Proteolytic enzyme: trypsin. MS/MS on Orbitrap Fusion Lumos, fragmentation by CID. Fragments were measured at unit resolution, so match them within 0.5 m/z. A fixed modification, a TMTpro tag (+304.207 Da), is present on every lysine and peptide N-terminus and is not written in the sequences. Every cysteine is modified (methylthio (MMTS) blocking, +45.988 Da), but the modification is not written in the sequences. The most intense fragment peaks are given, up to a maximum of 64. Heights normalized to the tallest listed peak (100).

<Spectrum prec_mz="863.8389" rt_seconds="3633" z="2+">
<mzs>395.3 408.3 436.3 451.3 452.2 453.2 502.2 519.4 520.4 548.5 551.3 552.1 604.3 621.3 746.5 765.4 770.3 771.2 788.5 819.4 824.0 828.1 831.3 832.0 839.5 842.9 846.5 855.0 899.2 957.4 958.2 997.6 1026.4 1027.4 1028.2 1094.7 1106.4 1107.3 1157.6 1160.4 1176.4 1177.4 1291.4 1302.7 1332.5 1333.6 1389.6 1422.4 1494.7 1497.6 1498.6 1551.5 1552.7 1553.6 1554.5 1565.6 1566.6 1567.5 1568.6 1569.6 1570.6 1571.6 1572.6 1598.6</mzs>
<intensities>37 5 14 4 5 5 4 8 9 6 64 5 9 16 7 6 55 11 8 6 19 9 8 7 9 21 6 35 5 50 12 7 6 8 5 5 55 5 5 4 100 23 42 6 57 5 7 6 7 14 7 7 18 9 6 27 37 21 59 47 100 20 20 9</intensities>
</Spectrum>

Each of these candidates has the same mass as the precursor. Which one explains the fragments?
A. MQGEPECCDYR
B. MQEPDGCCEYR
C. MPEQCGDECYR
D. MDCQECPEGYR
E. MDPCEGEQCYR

(D)

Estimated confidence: 99%
Peak annotations:
- y3, 395.3
- a1, 408.3
- b1, 436.3
- b2, 551.3
- b2 isotope, 552.1
- y5-NH3, 604.3
- y5, 621.3
- y6, 770.3
- y6 isotope, 771.2
- precursor-H2O²⁺, 855.0
- y7, 899.2
- b5, 957.4
- b5 isotope, 958.2
- y8, 1027.4
- b6, 1106.4
- b6 isotope, 1107.3
- y9, 1176.4
- y9 isotope, 1177.4
- y10, 1291.4
- b8, 1332.5
- b8 isotope, 1333.6
- b9, 1389.6
- b10, 1552.7
- b10 isotope, 1553.6